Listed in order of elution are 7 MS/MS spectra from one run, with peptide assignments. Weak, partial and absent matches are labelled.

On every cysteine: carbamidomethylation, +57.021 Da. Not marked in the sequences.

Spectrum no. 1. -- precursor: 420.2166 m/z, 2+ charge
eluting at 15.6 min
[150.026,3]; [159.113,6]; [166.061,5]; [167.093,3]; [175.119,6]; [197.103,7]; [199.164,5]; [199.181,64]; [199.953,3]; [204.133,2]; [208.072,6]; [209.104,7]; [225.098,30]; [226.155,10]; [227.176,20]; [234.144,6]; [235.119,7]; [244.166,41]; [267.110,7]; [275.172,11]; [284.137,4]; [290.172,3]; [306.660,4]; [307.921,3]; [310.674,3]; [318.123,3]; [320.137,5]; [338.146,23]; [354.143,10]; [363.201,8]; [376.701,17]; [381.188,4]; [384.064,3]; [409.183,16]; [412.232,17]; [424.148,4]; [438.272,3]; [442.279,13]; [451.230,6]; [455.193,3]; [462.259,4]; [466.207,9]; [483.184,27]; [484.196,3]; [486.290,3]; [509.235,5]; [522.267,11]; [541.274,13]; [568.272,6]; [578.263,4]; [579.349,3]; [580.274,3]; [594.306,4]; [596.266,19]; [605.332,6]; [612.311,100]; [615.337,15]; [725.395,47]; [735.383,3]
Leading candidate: SHEEIPK (confidence 95%)
Molecular formula: C36H58N10O13 | Theoretical neutral mass: 838.4185 Da | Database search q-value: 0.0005 | Species: Aquifex aeolicus
Fragment assignments:
197.103  a2
225.098  b2
226.155  y2-H2O
244.166  y2
354.143  b3
376.701  y6 2+
483.184  b4
486.290  y4
509.235  internal HEEI
568.272  a5
578.263  b5-H2O
596.266  b5
615.337  y5

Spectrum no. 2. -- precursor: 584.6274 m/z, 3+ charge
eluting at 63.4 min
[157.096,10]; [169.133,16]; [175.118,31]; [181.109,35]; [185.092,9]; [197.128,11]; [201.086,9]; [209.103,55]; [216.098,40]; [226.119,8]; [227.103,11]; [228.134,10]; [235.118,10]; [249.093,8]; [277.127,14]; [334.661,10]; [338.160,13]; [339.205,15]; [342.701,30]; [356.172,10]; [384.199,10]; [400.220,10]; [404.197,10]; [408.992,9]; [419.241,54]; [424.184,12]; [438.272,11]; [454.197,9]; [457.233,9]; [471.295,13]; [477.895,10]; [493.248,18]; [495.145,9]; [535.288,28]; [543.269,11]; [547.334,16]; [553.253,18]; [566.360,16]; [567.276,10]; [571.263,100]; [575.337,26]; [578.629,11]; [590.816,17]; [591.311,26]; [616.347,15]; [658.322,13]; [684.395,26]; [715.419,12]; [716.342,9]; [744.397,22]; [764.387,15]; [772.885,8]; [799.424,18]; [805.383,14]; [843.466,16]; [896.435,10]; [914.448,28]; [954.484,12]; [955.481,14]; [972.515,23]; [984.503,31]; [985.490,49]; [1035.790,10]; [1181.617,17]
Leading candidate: HAFTNPVAN[Deamidated]DHKPFR (confidence 98%)
Molecular formula: C79H114N24O22 | Theoretical neutral mass: 1750.8540 Da | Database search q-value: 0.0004 | Species: Aquifex aeolicus
Fragment assignments:
169.133  internal PV-CO
175.118  y1
181.109  a2
197.128  internal PV
209.103  b2
216.098  internal TN
277.127  b5-H2O 2+
334.661  b6 2+
338.160  b3-H2O
342.701  y5 2+
356.172  b3
384.199  b7 2+
400.220  y6 2+
419.241  y3
493.248  y8 2+
543.269  a5
547.334  y4
553.253  b5-H2O
571.263  b5
578.629  p-H2O 3+
591.311  y10 2+
658.322  b12-H2O 2+
684.395  y5
799.424  y6
896.435  y7-H2O
914.448  y7
985.490  y8
1181.617  y10

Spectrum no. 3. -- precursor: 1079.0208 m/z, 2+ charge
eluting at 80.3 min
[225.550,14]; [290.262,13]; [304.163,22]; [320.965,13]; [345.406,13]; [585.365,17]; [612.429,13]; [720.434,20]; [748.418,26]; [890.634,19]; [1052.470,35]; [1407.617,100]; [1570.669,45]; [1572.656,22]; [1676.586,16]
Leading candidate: KITEIYPSGNPSAYSQDER via the M+2 peak (confidence 60%)
Fragment assignments:
304.163  y2
585.365  b5
720.434  a6
748.418  b6
1052.470  y9
1407.617  y13
1570.669  y14

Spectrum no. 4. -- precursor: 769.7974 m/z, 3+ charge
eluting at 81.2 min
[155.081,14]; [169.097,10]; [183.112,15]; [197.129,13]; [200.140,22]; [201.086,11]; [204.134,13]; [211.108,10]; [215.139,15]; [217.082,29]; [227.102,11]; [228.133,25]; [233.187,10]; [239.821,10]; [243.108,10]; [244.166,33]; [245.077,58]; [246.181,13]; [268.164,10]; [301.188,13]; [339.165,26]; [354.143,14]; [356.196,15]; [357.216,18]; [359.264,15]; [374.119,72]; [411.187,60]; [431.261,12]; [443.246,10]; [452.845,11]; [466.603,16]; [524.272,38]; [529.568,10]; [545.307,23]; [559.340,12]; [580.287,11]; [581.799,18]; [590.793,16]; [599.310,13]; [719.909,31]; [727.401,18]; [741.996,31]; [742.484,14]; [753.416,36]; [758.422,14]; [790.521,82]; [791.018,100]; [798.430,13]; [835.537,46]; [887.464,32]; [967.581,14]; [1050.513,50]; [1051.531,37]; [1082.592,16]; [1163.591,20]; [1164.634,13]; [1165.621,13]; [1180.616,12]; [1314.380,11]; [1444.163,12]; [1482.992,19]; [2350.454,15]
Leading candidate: QVQQNQPPPIVIKPVAPVKPK via the M+2 peak (confidence 90%)
Molecular formula: C107H181N29O27 | Theoretical neutral mass: 2304.3682 Da | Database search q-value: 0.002 | Species: Aquifex aeolicus
Fragment assignments:
200.140  a2
211.108  b2-NH3
228.133  b2
244.166  y2
268.164  internal PVA
339.165  b3-NH3
356.196  b3
580.287  b5-H2O
727.401  b13-NH3 2+
741.996  y14 2+
790.521  y15 2+
791.018  y15 2+ M+1
835.537  y8
967.581  b18 2+
1482.992  y14

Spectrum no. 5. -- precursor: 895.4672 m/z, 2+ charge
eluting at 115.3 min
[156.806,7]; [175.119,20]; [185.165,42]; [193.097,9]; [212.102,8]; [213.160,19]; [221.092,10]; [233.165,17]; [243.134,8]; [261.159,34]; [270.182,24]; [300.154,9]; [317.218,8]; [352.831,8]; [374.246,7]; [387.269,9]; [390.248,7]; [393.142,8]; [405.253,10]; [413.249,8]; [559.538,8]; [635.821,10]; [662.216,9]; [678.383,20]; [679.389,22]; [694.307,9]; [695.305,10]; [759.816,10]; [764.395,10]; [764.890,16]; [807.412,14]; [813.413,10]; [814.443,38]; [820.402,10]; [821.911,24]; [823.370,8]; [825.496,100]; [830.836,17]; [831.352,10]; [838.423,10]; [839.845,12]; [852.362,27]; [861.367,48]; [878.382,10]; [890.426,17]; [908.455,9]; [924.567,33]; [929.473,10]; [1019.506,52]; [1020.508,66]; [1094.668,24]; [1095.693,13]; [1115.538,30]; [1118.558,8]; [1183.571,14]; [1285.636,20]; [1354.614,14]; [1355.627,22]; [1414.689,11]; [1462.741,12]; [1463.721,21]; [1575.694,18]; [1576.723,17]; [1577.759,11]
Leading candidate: LFLEGIGEDPDREGLK via the M+2 peak (confidence 85%)
Molecular formula: C79H126N20O27 | Theoretical neutral mass: 1786.9101 Da | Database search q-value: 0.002 | Species: Aquifex aeolicus
Fragment assignments:
233.165  a2
261.159  b2
317.218  y3
374.246  b3
764.395  y14 2+
764.890  y14 2+ M+1
814.443  y7
929.473  y8
1115.538  y10
1285.636  y12
1414.689  y13

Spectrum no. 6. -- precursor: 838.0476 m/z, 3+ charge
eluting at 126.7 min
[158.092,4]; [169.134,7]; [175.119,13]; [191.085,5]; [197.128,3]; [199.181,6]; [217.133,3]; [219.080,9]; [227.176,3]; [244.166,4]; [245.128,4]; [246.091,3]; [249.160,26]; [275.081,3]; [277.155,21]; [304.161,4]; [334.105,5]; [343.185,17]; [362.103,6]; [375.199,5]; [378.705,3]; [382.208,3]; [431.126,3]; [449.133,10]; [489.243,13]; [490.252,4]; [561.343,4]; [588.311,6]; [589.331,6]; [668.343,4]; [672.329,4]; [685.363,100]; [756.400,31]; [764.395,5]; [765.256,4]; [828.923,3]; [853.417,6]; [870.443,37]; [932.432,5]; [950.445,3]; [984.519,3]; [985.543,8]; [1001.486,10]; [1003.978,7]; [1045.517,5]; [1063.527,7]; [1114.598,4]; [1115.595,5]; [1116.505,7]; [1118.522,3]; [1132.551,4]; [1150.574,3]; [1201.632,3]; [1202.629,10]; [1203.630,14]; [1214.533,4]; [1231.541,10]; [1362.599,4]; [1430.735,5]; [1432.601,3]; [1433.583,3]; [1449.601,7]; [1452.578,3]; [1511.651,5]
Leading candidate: YIVGGVNCSISMDDMNAPVNAER (confidence 99%)
Molecular formula: C103H166N30O37S3 | Theoretical neutral mass: 2511.1192 Da | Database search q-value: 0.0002 | Species: Aquifex aeolicus
Fragment assignments:
158.092  y1-NH3
169.134  internal PV-CO
175.119  y1
191.085  internal SM-CO
197.128  internal PV
219.080  internal SM
246.091  internal MN
249.160  a2
275.081  internal NC
277.155  b2
304.161  y2
334.105  internal SMD
343.185  y6 2+
362.103  internal MDD
375.199  y3
378.705  y7 2+
382.208  internal NAPV
449.133  internal SMDD
489.243  y4
561.343  a6
588.311  y5
589.331  b6
668.343  y6-NH3
685.363  y6
756.400  y7
853.417  y8-NH3
870.443  y8
932.432  b9-H2O
950.445  b9
1001.486  y9
1045.517  b10-H2O
1063.527  b10
1116.505  y10
1132.551  b11-H2O
1231.541  y11
1449.601  y13
1511.651  b14

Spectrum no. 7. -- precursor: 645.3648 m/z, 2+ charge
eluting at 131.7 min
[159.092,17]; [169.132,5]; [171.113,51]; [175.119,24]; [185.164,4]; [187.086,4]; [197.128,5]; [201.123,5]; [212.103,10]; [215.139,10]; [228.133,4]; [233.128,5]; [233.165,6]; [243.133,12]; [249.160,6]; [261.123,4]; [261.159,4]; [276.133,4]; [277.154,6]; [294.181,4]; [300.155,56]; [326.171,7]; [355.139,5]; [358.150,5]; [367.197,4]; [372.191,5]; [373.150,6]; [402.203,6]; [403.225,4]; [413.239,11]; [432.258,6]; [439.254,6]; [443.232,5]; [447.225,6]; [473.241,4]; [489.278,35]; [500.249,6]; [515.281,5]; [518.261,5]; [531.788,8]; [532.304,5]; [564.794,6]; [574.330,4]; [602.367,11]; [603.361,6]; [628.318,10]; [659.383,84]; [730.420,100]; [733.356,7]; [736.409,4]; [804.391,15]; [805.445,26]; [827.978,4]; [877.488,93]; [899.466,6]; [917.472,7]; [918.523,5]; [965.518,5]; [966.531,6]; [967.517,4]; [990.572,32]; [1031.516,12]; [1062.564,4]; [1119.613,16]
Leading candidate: GIELFAGLGSAVR (confidence 99%)
Molecular formula: C58H96N16O17 | Theoretical neutral mass: 1288.7139 Da | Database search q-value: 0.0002 | Species: Aquifex aeolicus
Fragment assignments:
171.113  b2
175.119  y1
215.139  internal IE-CO
228.133  internal GLG
233.165  internal LF-CO
243.133  internal IE
261.159  internal LF
276.133  internal FAG
300.155  b3
413.239  b4
432.258  y4
489.278  y5
602.367  y6
659.383  y7
730.420  y8
877.488  y9
990.572  y10
1119.613  y11

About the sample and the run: The specimen is from Aquifex aeolicus. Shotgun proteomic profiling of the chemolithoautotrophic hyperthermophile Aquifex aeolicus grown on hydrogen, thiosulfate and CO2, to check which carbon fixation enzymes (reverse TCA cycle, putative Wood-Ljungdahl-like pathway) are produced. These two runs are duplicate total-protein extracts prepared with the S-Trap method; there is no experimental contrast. The sample: strain: VF5; material: cells; medium: SME mineral medium with thiosulfate under H2/CO2; time: late exponential phase; extract: total protein extract (5% SDS), S-Trap digestion. Digestion: trypsin. Fragmentation was carried out by HCD, with Q Exactive as the instrument.